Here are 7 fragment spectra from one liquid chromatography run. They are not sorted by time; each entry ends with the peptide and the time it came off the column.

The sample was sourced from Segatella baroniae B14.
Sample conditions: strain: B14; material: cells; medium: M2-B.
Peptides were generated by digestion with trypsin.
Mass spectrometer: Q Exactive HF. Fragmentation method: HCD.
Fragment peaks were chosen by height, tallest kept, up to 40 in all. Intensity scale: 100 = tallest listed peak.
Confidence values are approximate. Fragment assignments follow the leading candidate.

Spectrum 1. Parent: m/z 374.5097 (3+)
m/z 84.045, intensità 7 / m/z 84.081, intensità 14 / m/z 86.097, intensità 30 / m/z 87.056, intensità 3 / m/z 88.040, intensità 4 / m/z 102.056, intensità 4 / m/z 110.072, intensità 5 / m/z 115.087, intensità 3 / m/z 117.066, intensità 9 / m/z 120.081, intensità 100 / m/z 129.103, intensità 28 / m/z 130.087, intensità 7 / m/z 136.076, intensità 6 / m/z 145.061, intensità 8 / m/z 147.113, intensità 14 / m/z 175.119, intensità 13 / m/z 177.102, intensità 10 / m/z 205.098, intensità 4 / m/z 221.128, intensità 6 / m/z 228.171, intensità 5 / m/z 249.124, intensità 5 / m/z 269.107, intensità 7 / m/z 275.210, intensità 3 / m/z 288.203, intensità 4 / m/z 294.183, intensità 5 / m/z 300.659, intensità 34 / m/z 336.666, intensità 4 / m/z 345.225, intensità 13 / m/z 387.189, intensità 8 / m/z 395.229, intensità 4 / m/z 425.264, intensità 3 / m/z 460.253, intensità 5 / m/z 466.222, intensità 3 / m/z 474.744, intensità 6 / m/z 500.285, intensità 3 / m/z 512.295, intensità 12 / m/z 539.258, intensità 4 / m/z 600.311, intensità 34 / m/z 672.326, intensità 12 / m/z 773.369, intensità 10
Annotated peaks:
ion	m/z
imm L/I	86.097
imm H	110.072
a_2	117.066
imm F	120.081
b_2	145.061
y_1	175.119
GF-28 internal	177.102
GF internal	205.098
FT-28 internal	221.128
FT internal	249.124
y_2	288.203
y_5(2+)	336.666
y_6(2+)	387.189
y_3	425.264
y_4	512.295
y_5	672.326
y_6	773.369
What it could be: {"SGGFTC(cam)SHLR": "very high"}
Retention time: 34.3 min

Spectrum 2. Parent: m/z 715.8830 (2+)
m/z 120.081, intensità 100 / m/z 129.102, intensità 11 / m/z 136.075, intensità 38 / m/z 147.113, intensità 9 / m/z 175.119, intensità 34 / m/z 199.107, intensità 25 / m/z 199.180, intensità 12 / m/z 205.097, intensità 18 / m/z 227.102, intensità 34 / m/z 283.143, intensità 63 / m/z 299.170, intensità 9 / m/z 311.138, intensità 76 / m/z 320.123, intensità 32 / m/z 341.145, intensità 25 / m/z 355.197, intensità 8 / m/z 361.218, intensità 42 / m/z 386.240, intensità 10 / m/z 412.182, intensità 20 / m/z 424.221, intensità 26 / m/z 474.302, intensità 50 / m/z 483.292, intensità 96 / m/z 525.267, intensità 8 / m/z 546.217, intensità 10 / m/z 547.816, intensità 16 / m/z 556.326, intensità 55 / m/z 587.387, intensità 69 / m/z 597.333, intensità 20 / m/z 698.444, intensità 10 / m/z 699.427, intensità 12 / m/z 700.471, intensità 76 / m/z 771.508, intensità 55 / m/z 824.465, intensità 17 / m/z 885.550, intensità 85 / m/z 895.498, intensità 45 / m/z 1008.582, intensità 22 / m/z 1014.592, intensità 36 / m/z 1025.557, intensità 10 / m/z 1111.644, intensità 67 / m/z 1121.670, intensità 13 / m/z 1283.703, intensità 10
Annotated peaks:
ion	m/z
imm F	120.081
y_1	175.119
PE-28 internal	199.107
b_2	205.097
PE internal	227.102
NAL internal	299.170
b_3	320.123
PEN internal	341.145
y_3	361.218
PENA internal	412.182
y_4	474.302
PENAL internal	525.267
b_5	546.217
y_10-17(2+)	547.816
y_10(2+)	556.326
y_5	587.387
y_6	700.471
y_7	771.508
y_8	885.550
y_9	1014.592
y_10	1111.644
y_12	1283.703
What it could be: {"FGDPENALLLSVR": "very high"}
Probably mixed in: FYLIANLNPPAAK, 2+, precursor 716.40. Ions: y_1 147.113, b_2 311.138, y_4 386.240, b_3 424.221, y_5 483.292, y_6 597.333, y_8 824.465, y_9 895.498, y_10 1008.582, y_11 1121.670
Retention time: 72.1 min

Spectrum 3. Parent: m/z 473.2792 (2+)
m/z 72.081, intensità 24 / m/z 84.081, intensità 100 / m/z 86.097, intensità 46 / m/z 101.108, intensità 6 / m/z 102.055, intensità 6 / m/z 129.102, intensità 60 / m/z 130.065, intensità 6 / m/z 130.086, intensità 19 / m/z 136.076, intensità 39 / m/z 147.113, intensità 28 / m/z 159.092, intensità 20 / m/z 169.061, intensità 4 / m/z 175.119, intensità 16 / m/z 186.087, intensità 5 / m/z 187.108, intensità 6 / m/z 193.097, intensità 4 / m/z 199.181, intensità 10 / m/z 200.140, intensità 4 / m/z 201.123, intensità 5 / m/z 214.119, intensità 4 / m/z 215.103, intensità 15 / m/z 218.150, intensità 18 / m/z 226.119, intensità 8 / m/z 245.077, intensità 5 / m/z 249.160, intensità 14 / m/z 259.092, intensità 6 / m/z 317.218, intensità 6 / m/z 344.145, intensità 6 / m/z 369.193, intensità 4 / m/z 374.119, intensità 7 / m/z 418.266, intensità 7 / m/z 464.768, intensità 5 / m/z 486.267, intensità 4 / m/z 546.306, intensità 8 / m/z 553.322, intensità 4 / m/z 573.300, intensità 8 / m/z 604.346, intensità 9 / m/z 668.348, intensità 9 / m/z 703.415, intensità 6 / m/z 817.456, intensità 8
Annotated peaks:
ion	m/z
imm V	72.081
imm K-17	84.081
a_1	101.108
y_1-18	129.102
y_1-17	130.086
y_1	147.113
imm W	159.092
y_2-18	200.140
y_2-17	201.123
y_2	218.150
b_2-17	226.119
y_3	317.218
y_4	418.266
prec-17(2+)	464.768
y_5	604.346
y_6	703.415
y_7	817.456
What it could be: {"KNVWTVAK": "very high"}
Retention time: 37.8 min

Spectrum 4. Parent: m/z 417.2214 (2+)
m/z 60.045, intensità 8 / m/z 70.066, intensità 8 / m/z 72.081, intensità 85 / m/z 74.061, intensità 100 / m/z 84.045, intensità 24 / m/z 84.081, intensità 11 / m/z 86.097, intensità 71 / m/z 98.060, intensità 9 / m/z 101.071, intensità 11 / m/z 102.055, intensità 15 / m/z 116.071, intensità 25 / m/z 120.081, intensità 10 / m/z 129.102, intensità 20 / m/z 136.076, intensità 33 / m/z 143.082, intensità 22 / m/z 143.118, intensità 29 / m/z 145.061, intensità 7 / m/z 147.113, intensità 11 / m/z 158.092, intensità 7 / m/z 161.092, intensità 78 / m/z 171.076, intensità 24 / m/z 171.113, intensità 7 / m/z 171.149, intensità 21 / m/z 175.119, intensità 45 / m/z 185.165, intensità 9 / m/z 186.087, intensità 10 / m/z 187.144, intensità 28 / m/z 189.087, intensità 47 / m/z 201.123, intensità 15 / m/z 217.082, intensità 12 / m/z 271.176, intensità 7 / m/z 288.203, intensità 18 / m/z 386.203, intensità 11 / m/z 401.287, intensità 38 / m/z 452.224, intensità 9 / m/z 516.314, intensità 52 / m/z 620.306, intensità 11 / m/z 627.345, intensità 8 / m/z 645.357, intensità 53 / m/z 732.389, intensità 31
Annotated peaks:
ion	m/z
imm S	60.045
a_1	74.061
imm E-18	84.045
imm L/I	86.097
imm E	102.055
y_1-17	158.092
a_2	161.092
b_2-18	171.076
y_1	175.119
b_2	189.087
SE internal	217.082
y_2-17	271.176
y_2	288.203
y_3	401.287
y_4	516.314
y_5-18	627.345
y_5	645.357
y_6	732.389
What it could be: {"TSEDLLR": "very high"}
Retention time: 40.0 min

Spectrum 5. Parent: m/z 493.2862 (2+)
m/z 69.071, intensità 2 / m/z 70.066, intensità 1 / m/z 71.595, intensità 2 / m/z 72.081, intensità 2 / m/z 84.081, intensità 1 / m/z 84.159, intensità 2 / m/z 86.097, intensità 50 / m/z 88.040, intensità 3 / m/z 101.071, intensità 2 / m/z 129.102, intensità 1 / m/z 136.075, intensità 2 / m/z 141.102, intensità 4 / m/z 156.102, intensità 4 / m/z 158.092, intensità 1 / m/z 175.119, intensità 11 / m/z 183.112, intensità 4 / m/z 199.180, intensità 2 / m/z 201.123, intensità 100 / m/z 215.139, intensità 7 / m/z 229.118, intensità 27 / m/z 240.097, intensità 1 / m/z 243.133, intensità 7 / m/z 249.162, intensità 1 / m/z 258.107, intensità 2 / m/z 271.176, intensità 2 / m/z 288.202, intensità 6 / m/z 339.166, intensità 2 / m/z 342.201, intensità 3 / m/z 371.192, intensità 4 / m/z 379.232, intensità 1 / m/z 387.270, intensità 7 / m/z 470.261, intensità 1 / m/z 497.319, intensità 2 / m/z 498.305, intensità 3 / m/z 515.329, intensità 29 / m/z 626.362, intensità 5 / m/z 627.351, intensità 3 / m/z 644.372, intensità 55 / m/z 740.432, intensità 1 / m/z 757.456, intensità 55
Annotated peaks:
ion	m/z
imm V	72.081
imm L/I	86.097
a_1	88.040
imm Q	101.071
y_1-17	158.092
y_1	175.119
a_2	201.123
IE-28 internal	215.139
b_2	229.118
EQ-18 internal	240.097
IE internal	243.133
EQ internal	258.107
y_2-17	271.176
y_2	288.202
b_3	342.201
IEQ internal	371.192
y_6(2+)	379.232
y_3	387.270
IEQV internal	470.261
y_4-18	497.319
y_4-17	498.305
y_4	515.329
y_5-18	626.362
y_5-17	627.351
y_5	644.372
y_6-17	740.432
y_6	757.456
What it could be: {"DIIEQVLR": "very high"}
Retention time: 68.1 min

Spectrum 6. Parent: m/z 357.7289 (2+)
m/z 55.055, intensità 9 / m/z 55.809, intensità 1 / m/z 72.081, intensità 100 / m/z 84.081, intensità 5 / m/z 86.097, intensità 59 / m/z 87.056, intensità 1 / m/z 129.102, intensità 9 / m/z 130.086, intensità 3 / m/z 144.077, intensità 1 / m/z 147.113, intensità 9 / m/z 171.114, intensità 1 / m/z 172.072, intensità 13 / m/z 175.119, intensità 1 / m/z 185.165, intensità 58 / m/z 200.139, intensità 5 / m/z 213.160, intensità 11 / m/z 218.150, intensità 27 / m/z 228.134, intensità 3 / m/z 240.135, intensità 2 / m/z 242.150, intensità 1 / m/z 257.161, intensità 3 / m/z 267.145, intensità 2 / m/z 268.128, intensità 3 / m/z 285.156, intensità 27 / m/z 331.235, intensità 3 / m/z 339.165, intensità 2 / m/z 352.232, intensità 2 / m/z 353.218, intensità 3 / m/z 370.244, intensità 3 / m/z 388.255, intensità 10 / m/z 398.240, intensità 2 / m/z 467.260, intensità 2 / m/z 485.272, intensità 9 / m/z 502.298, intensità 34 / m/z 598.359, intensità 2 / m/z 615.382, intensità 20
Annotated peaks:
ion	m/z
imm V	72.081
imm K-17	84.081
imm L/I	86.097
imm N	87.056
y_1-18	129.102
y_1-17	130.086
NG-28 internal	144.077
y_1	147.113
GI internal	171.114
NG internal	172.072
a_2	185.165
y_2-18	200.139
b_2	213.160
y_2	218.150
LN internal	228.134
GIA internal	242.150
LNG internal	285.156
y_3	331.235
y_4-18	370.244
y_4	388.255
LNGI internal	398.240
y_5-17	485.272
y_5	502.298
y_6-17	598.359
y_6	615.382
What it could be: {"VLNGIAK": "very high"}
Retention time: 35.1 min

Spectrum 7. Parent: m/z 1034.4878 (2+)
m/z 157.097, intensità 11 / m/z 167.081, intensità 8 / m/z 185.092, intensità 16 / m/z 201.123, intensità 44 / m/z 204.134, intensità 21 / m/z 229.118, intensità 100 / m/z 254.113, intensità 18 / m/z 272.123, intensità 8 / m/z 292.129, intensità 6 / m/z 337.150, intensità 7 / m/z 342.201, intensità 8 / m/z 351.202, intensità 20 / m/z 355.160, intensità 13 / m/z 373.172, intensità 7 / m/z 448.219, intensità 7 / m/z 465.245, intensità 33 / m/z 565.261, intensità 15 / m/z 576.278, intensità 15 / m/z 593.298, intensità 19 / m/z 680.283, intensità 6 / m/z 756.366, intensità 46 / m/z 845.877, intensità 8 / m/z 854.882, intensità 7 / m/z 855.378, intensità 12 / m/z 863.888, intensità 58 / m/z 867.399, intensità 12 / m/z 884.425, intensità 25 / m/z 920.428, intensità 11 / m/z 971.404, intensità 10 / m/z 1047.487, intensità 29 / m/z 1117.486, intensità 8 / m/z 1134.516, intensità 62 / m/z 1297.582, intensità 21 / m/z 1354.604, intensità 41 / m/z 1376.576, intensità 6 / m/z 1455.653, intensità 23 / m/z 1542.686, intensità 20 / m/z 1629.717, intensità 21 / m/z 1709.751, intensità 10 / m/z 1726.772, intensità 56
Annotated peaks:
ion	m/z
PS-28 internal	157.097
PS-18 internal	167.081
PS internal	185.092
a_2	201.123
y_2	204.134
b_2	229.118
PSS-18 internal	254.113
PSS internal	272.123
YQ internal	292.129
b_3	342.201
y_3	351.202
PSST internal	373.172
y_4-17	448.219
y_4	465.245
y_5-17	576.278
y_5	593.298
y_6	756.366
y_15-18(2+)	854.882
y_15-17(2+)	855.378
y_15(2+)	863.888
y_7-17	867.399
y_7	884.425
y_16(2+)	920.428
y_8	1047.487
y_9-17	1117.486
y_9	1134.516
y_10	1297.582
y_11	1354.604
y_12	1455.653
y_13	1542.686
y_14	1629.717
y_15-17	1709.751
y_15	1726.772
What it could be: {"VEIPSSTGYSYQYQNFGK": "very high"}
Retention time: 60.4 min